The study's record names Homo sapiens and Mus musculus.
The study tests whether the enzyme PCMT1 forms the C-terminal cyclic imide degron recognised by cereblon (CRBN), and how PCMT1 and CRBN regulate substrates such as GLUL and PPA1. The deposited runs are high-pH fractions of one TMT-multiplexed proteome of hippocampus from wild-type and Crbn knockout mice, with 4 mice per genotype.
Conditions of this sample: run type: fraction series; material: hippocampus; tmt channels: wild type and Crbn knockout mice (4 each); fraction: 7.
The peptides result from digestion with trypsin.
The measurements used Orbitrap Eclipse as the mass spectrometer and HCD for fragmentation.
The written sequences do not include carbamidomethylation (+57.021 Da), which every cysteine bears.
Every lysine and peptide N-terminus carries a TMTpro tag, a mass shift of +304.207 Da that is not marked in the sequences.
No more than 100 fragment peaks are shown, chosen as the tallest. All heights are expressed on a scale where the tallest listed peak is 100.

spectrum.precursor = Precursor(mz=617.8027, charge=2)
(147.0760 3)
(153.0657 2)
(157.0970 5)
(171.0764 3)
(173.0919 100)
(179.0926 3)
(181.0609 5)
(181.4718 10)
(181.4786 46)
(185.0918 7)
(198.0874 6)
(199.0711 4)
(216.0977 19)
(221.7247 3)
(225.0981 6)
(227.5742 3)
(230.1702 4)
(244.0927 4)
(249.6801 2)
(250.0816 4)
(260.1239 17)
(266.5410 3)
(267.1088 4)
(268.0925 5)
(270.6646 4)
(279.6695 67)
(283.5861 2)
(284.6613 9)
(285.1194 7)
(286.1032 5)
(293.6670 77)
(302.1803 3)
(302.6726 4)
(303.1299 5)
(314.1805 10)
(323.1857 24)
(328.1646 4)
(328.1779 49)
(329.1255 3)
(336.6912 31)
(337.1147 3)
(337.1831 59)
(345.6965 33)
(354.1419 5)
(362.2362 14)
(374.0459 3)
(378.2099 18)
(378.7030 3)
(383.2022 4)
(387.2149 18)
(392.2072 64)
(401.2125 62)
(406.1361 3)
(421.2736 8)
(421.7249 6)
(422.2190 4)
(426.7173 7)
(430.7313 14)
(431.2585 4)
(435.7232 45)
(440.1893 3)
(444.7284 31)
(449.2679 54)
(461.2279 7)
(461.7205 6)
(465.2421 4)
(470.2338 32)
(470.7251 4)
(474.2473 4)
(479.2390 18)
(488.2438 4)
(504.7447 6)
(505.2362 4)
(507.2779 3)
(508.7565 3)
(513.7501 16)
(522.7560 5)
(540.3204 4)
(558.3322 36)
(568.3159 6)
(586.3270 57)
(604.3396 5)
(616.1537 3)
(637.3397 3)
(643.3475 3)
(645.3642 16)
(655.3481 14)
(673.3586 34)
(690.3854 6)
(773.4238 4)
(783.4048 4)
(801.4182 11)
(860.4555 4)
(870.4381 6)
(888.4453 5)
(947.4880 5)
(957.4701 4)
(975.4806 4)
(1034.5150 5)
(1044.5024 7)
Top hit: GSHSQSSSPG
Confidence: confident
PTMs: only the fixed ones | Calculated mass: 1233.5910 Da | Error: -0.2 ppm | Explained intensity: 50% | Bonds covered: 8 of 9 | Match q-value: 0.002 | From protein: Synapsin-1 (Syn1, O88935) | Protein positions: 431-440 | Residues the ladder does not order: P9-G10
Identified fragments:
157.0970	int. SP-CO
173.0919	y2
185.0918	int. SP
198.0874	int. SQ-H2O
216.0977	int. SQ
225.0981	int. SH
260.1239	y3
285.1194	int. SQS-H2O
303.1299	int. SQS
362.2362	b1
392.2072	b5-H2O^2
401.2125	b5^2
421.2736	a2
431.2585	b2-H2O
435.7232	b6-H2O^2
440.1893	int. SHSQ
444.7284	b6^2
449.2679	b2
479.2390	b7-H2O^2
488.2438	b7^2
522.7560	b8-H2O^2
558.3322	a3
568.3159	b3-H2O
586.3270	b3
645.3642	a4
655.3481	b4-H2O
673.3586	b4
773.4238	a5
783.4048	b5-H2O
801.4182	b5
860.4555	a6
870.4381	b6-H2O
888.4453	b6
947.4880	a7
957.4701	b7-H2O
975.4806	b7
1044.5024	b8-H2O